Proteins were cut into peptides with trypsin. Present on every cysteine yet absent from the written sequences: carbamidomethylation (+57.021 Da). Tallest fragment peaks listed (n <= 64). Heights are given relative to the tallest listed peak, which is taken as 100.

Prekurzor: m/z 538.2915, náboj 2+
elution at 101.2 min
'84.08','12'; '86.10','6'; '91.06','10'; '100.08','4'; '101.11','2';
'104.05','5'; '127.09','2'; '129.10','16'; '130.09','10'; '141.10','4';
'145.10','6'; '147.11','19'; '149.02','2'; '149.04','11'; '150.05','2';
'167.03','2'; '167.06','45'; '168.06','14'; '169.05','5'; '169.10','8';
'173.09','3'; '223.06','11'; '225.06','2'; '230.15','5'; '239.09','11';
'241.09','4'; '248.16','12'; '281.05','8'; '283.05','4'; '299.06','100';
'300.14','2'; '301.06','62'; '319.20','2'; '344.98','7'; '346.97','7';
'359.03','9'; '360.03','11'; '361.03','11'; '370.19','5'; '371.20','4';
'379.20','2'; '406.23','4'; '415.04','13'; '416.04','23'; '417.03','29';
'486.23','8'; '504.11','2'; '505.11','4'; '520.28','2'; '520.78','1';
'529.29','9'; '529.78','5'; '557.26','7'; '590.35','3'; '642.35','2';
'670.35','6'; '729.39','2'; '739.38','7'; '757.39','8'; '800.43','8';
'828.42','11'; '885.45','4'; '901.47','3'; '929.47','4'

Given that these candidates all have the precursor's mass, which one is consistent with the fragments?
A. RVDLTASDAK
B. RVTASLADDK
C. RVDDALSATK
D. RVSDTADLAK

The answer is C. The b and y ion matches total 3 for A, 2 for B, 13 for C and 2 for D.

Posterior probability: 99%
Peak assignments: immonium K-NH3 at 84.08, immonium L/I at 86.10, immonium K at 101.11, y(1)-H2O at 129.10, y(1)-NH3 at 130.09, y(1) at 147.11, y(2)-H2O at 230.15, y(2) at 248.16, y(3) at 319.20, b(7)-H2O^2 at 370.19, b(3) at 371.20, b(7)^2 at 379.20, y(4) at 406.23, b(4) at 486.23, parent-H2O^2 at 529.29, parent-NH3^2 at 529.78, b(5) at 557.26, y(6) at 590.35, a(6) at 642.35, b(6) at 670.35, a(7) at 729.39, b(7)-H2O at 739.38, b(7) at 757.39, a(8) at 800.43, b(8) at 828.42, y(9)-H2O at 901.47, b(9) at 929.47